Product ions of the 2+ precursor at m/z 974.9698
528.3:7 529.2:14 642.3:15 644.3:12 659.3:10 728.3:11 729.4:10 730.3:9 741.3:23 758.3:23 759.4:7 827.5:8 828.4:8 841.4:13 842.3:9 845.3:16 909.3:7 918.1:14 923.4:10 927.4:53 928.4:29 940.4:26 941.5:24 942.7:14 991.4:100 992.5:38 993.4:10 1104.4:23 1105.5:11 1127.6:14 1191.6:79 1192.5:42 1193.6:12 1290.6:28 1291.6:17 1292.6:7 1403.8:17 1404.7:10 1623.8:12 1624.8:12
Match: NPNGYLVSIPM[Oxidation]QELDDK, 90%
PTMs: oxidation on M11
Chemical formula: C84H133N21O30S
Mass error: +0.1 ppm
Explained intensity: 68%
Bonds covered: 7 of 16
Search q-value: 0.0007
Order taken from the database: P2-N3, G4-Y5, P10-K17
Annotated peaks: b5-H2O+ = 528.3, b5-NH3+ = 529.2, b6-NH3+ = 642.3, b6+ = 659.3, b7-NH3+ = 741.3, b7+ = 758.3, b7+ M+1 = 759.4, b8+ = 845.3, y16++ = 918.1, b9-H2O+ = 940.4, y8+ = 991.4, y8+ M+1 = 992.5, y9+ = 1104.4, y9+ M+1 = 1105.5, y10+ = 1191.6, y10+ M+1 = 1192.5, y11+ = 1290.6, y11+ M+1 = 1291.6, y12+ = 1403.8, y12+ M+1 = 1404.7, y14+ = 1623.8, y14+ M+1 = 1624.8

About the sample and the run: Digest: trypsin. For these measurements the instrument was LTQ Orbitrap Velos and fragmentation was done by CID. Fragments were measured at unit resolution, so match them within 0.5 m/z.